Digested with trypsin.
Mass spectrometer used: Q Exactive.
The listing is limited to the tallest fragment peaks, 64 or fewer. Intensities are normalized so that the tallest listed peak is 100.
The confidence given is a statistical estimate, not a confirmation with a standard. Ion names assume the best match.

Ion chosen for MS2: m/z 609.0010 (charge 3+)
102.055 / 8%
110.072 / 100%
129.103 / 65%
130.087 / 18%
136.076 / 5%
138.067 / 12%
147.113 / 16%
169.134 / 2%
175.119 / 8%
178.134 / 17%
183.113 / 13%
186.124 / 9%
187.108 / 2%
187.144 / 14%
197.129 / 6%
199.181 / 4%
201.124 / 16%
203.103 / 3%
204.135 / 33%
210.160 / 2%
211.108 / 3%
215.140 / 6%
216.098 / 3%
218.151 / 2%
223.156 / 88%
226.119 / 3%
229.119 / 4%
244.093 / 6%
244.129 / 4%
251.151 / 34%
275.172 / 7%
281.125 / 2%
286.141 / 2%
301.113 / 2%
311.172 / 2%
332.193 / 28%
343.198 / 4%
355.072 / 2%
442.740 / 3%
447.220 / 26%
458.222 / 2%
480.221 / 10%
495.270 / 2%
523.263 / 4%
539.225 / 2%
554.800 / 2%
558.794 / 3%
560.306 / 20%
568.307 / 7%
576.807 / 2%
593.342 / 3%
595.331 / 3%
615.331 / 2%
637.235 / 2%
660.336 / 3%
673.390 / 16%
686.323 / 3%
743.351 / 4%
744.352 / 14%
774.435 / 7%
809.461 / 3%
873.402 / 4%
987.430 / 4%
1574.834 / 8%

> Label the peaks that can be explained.
imm. H (110.072), y1-H2O (129.103), y1-NH3 (130.087), y1 (147.113), y2-H2O (186.124), y2-NH3 (187.108), int(TI-CO) (187.144), int(TI-H2O) (197.129), int(ID-CO) (201.124), int(TT) (203.103), y2 (204.135), int(TI) (215.140), int(NT) (216.098), a2 (223.156), int(ID) (229.119), int(DGA) (244.093), int(DK) (244.129), b2 (251.151), y3 (275.172), int(IDG) (286.141), int(DGAG) (301.113), y4 (332.193), int(KVD) (343.198), y5 (447.220), y10^2 (495.270), y6 (560.306), b10^2 (576.807), b5 (593.342), y7 (673.390), y8 (774.435), y15 (1574.834)

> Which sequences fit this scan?
HIKVDKDNTTIIDGAGK - 0.99

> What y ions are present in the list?
y1, y2, y3, y4, y5, y6, y7, y8, y10 and y15.

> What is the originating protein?
Chaperonin GroEL (groL, A0A0B7GQ81, Treponema phagedenis), residues 321 to 337.